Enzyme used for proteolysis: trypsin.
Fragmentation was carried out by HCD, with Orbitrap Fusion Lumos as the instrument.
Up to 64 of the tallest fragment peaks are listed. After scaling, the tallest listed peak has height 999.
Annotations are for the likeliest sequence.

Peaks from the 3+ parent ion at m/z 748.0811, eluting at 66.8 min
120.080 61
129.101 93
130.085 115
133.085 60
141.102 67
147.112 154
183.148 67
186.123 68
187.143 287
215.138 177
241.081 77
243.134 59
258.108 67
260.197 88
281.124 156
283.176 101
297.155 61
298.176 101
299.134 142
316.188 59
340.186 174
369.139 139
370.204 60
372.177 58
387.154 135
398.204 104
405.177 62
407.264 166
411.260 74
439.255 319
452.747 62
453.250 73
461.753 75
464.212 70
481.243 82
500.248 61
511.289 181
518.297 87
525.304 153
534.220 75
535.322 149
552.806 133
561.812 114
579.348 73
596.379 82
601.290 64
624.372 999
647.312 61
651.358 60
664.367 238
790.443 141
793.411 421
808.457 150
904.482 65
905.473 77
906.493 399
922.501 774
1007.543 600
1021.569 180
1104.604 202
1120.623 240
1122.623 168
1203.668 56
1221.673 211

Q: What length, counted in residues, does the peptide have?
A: 19 residues in total.

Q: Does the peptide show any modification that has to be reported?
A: Yes. Modification list: carbamidomethylation on the N-terminus.

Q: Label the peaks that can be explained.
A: 147.112: y1 +K, 260.197: y2 +I, 407.264: y3 +F, 535.322: y4 +Q, 664.367: y5 +E, 793.411: y6 +E, 906.493: y7 +L, 1007.543: y8 +T, 1120.623: y9 +L, 1221.673: y10 +T, 186.123: b1 +[Carbamidomethyl]-K, 283.176: b2 +P, 525.304: b4 +IE, 624.372: b5 +V, 808.457: b7 +PS, 922.501: b8 +N, 461.753: b8 2+, 1021.569: b9 +V, 511.289: b9 2+, 1122.623: b10 +T, 561.812: b10 2+, 129.101: y1-H2O, 130.085: y1-NH3, 518.297: y4-NH3, 1203.668: y10-H2O, 133.085: b2-H2O 2+, 790.443: b7-H2O, 904.482: b8-H2O, 905.473: b8-NH3, 452.747: b8-H2O 2+, 1104.604: b10-H2O, 552.806: b10-H2O 2+, 596.379: a5, 187.143: int TL-CO, 215.138: int TL, 243.134: int IE, 258.108: int EQ, 281.124: int PSN-H2O, 298.176: int TLT-H2O, 299.134: int PSN, 316.188: int TLT, 340.186: int PIE, 369.139: int EEQ-H2O, 372.177: int LEE, 387.154: int EEQ, 398.204: int VPSN, 405.177: int EQF, 439.255: int PIEV, 534.220: int EEQF, 120.080: immonium F

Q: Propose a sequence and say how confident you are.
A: [Carbamidomethyl]-KPIEVPSNVTLTLEEQFIK (confidence 0.85)

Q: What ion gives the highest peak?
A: At m/z 624.372 the ion is b5, which denotes the first 5 residues (KPIEV), charge 1+.